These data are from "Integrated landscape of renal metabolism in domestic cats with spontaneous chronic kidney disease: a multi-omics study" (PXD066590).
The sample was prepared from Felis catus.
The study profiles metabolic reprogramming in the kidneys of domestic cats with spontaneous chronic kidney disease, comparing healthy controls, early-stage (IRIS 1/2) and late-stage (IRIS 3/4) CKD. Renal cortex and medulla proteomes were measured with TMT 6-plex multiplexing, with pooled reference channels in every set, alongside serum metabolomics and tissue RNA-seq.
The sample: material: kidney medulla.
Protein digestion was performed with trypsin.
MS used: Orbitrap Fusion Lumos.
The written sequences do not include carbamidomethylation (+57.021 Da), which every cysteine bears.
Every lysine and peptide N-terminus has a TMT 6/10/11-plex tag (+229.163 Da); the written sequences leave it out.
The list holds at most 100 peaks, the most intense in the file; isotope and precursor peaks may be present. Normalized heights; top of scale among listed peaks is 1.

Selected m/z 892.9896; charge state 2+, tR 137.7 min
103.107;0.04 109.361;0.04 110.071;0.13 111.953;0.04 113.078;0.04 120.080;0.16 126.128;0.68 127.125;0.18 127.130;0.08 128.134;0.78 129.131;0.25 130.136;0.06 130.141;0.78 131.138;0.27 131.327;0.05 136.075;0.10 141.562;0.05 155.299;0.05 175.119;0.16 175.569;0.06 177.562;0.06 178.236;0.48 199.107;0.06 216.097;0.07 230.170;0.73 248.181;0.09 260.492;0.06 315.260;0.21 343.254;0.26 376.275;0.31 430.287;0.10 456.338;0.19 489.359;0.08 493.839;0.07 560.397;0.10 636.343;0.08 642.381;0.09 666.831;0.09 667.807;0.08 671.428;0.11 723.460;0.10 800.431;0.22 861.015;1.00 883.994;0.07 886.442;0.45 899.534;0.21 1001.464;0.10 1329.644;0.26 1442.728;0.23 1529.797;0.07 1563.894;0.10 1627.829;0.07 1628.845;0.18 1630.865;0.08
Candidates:
* IISQLDYSNFSIR (99%)
Mass error: -1.4 ppm
Intensity explained: 61%
Bond coverage: 7 of 12
Protein match: acylphosphatase (ACYP2, A0ABI7VRA8)
Location: 84-96
Neutral mass: 1783.965 Da
Stretches of unproven order: S3-Q4, Y7-S8, N9-I12
Fragment annotation:
- reporter ion, 128.134
- reporter ion, 130.141
- intact tag, 230.170
- reporter ion, 126.128
- y7, 886.442
- reporter ion, 131.138
- b1, 343.254
- y11, 1329.644
- reporter ion, 129.131
- y12, 1442.728
- b6, 899.534
- a1, 315.260
- b2, 456.338
- reporter ion, 127.125
- y1, 175.119
- Imm-F, 120.080
- b4, 671.428
- Imm-Y, 136.075
- y8, 1001.464
- reporter ion, 127.130
- y5, 636.343
- reporter ion, 130.136